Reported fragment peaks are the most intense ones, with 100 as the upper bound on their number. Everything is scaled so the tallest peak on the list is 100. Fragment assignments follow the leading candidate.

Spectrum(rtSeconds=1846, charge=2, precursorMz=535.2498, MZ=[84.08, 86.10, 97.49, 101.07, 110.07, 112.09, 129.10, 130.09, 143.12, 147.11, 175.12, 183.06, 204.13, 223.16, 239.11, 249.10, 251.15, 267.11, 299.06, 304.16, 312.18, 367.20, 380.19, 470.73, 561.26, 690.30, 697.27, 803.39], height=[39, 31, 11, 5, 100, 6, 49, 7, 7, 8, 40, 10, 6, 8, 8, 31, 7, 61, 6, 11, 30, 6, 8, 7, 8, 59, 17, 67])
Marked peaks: 175.12 y1; 304.16 y2; 561.26 y4; 690.30 y5; 803.39 y6; 470.73 y7²⁺; 267.11 b2; 380.19 b3; 249.10 b2-H2O; 239.11 a2; 223.16 int. HI-CO; 251.15 int. HI; 86.10 imm(L/I); 101.07 imm(Q); 110.07 imm(H); 112.09 imm(R-NH3)
What it could be: {"[+42.0106]-SHIEQEER": "99%"}
Mods: acetylation on the N-terminus; Calculated monoisotopic mass: 1068.4836 Da; Mass error: +1.4 ppm; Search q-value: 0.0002; Taxon: Saccharomyces cerevisiae; Measured neutral mass: 1068.485 Da; Order not fixed by the main ion series: Q5-E6

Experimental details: Organism: Saccharomyces cerevisiae. Sample details: material: whole cell lysate, affinity pulldown eluate; medium: YPD; time: mid-exponential phase. The sample was digested using trypsin. MS instrument: Q Exactive.